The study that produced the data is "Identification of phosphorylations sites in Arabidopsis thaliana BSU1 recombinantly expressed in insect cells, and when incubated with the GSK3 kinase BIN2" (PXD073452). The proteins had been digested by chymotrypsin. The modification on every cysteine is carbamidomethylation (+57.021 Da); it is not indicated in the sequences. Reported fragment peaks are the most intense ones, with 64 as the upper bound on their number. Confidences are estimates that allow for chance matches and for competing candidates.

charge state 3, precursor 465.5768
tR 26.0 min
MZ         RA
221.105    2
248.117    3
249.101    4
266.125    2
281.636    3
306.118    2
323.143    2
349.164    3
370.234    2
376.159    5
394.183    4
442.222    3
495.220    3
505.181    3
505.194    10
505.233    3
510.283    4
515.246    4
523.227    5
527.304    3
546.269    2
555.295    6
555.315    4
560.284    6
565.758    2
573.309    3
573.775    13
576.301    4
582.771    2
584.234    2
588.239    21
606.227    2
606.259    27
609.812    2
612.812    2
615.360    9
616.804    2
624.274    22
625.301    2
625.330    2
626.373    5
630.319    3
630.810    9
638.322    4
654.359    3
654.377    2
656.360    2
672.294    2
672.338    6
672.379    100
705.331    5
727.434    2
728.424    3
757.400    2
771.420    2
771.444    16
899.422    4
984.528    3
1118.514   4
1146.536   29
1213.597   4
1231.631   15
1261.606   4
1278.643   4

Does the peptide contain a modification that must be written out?
Nope.

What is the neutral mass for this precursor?
From (m/z − 1.00728) × 3 we get 1393.709 Da.

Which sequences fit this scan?
QHGAETVGNRGGLV - 99%

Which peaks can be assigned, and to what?
248.117	b2-H2O
249.101	b2-NH3
266.125	b2
306.118	b3-NH3
323.143	b3
394.183	b4
523.227	b5
573.775	b12-H2O++
582.771	b12++
606.259	b6-H2O
615.360	y6
624.274	b6
630.319	b13-H2O++
630.810	b13-NH3++
672.379	y7
705.331	b7-H2O
771.444	y8
1146.536	b12-H2O